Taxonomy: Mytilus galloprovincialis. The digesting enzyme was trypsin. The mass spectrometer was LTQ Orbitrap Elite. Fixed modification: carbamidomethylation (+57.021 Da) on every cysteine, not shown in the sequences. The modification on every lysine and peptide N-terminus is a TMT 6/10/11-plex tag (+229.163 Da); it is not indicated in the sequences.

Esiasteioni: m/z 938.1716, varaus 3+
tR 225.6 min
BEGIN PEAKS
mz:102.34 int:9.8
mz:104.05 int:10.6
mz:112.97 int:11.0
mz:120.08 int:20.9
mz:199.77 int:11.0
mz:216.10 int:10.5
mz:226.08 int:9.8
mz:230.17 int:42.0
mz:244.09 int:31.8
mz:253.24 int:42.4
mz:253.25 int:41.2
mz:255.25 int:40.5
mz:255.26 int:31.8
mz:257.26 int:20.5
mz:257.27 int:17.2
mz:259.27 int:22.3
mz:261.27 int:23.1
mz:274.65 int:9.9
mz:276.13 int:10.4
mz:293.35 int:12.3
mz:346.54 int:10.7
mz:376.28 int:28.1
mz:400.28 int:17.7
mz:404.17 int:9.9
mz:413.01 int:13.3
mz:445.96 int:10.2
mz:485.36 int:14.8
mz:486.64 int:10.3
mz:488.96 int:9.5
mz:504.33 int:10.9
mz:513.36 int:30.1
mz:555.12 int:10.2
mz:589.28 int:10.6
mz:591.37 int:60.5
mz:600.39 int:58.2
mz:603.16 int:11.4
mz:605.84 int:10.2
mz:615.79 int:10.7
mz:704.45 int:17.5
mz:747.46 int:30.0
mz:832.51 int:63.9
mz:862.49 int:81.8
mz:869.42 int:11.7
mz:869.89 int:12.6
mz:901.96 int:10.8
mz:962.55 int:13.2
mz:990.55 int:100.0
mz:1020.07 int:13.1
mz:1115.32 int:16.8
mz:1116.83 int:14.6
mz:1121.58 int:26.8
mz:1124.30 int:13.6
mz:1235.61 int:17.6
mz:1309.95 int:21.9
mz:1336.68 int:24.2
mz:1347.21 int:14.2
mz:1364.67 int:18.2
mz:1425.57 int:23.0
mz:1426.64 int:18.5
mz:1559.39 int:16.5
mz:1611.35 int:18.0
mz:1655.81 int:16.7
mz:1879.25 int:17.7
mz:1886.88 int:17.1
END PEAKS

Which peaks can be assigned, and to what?
| m/z | ion |
|---|---|
| 376.28 | y1 +K |
| 504.33 | y2 +Q |
| 591.37 | y3 +S |
| 704.45 | y4 +I |
| 832.51 | y6 +GA |
| 400.28 | b2 +LG |
| 513.36 | b3 +I |
| 600.39 | b4 +S |
| 747.46 | b5 +F |
| 862.49 | b6 +D |
| 990.55 | b7 +Q |
| 1121.58 | b8 +M |
| 1364.67 | b10 +NE |
| 962.55 | y7-NH3 |
| 485.36 | a3 |
| 1336.68 | a10 |
| 216.10 | int SQ |
| 244.09 | int DQ |
| 276.13 | int QF |
| 104.05 | imm M |
| 120.08 | imm F |
| 230.17 | tag ion |

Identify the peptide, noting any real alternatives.
LGISFDQMNELLDQFGAISQK
Chance of being right: 99%
Other possibilities: nothing close

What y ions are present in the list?
y1, y2, y3, y4 and y6.

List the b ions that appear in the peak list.
b2, b3, b4, b5, b6, b7, b8 and b10.

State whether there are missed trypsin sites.
No, none.